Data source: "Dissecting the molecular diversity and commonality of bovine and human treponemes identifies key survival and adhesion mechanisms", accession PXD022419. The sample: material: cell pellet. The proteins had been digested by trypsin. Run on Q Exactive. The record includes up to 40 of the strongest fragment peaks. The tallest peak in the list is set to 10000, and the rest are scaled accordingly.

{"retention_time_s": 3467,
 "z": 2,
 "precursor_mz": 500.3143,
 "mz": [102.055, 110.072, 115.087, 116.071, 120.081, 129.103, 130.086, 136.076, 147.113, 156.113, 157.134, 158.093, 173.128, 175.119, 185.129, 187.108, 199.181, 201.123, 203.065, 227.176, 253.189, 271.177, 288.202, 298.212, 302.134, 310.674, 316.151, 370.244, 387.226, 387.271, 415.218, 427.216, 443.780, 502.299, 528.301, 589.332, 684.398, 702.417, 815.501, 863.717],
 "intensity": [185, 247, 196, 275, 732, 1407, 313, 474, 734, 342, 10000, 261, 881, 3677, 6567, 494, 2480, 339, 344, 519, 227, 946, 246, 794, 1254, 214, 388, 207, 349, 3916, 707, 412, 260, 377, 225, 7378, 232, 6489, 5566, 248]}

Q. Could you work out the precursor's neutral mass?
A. Mass (neutral) 998.614 Da, computed as (m/z − 1.00728) × 2.

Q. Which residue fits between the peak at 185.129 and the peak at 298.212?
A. Difference 113.083, in line with leucine or isoleucine (L/I) (residue mass 113.084).

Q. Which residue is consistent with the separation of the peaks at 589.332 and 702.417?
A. A residue mass of 113.084, that of leucine or isoleucine (L/I), matches the observed gap of 113.085.

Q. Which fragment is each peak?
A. a(2) 157.134, y(1)-NH3 158.093, int(IS-CO) 173.128, y(1) 175.119, b(2) 185.129, int(LL-CO) 199.181, int(IS) 201.123, int(SD) 203.065, int(LL) 227.176, y(2)-NH3 271.177, y(2) 288.202, b(3) 298.212, int(SDV) 302.134, int(ISD) 316.151, y(3)-NH3 370.244, y(3) 387.271, int(ISDV) 415.218, y(4) 502.299, y(5) 589.332, y(6)-H2O 684.398, y(6) 702.417, y(7) 815.501

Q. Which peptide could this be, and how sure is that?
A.
* ALLISDVIR 99%

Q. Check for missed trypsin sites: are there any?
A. Zero missed sites.

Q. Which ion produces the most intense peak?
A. That's a(2) at m/z 157.134, in other words the first 2 residues (AL), charge 1+, minus CO.

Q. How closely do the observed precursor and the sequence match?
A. Calculated m/z: 500.3135; error: +1.6 ppm.

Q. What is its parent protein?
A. Aldehyde-alcohol dehydrogenase (adhE, A0A0B7H3C5, Treponema phagedenis), residues 739 to 747.